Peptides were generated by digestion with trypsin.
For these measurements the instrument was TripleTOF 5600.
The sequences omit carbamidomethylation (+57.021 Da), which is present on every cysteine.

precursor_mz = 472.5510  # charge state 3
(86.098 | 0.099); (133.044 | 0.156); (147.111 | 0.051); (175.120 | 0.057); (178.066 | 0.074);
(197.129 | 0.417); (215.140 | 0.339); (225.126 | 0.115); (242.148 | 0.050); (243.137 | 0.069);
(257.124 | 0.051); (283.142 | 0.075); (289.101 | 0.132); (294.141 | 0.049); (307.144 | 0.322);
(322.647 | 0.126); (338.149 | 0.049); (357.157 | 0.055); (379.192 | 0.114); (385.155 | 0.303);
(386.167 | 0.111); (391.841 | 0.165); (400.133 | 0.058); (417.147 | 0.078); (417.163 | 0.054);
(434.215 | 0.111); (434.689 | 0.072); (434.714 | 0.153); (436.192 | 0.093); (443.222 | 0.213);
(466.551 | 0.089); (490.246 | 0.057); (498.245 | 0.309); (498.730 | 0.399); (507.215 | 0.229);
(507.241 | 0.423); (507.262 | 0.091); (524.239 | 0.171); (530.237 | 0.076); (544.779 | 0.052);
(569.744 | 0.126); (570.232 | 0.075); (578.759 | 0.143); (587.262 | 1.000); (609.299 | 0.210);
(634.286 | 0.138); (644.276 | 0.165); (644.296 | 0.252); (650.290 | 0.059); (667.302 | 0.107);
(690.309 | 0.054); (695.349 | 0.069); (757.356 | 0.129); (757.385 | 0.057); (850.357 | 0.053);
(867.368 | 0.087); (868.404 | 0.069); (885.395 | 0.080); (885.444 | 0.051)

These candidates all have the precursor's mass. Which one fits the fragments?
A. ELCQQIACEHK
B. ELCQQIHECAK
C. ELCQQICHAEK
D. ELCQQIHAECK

ELCQQIHAECK (D). Compare the matched b and y ions: 9 for A, 10 for B, 9 for C and 12 for D.

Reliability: 99%
Explained peaks: 86.098 L/I immonium | 133.044 C(cam) immonium | 147.111 y1 | 215.140 a2 | 225.126 b2-H2O | 243.137 b2 | 257.124 internal QQ | 307.144 y2 | 322.647 y5++ | 338.149 internal HAE | 379.192 y6++ | 385.155 b3-H2O | 391.841 y9+++ | 434.215 y7-H2O++ | 436.192 y3 | 443.222 y7++ | 466.551 p-H2O+++ | 498.245 y8-H2O++ | 498.730 y8-NH3++ | 507.215 y4 | 507.241 y8++ | 530.237 internal LCQQ | 587.262 y9++ | 644.276 y5 | 757.356 y6 | 868.404 y7-NH3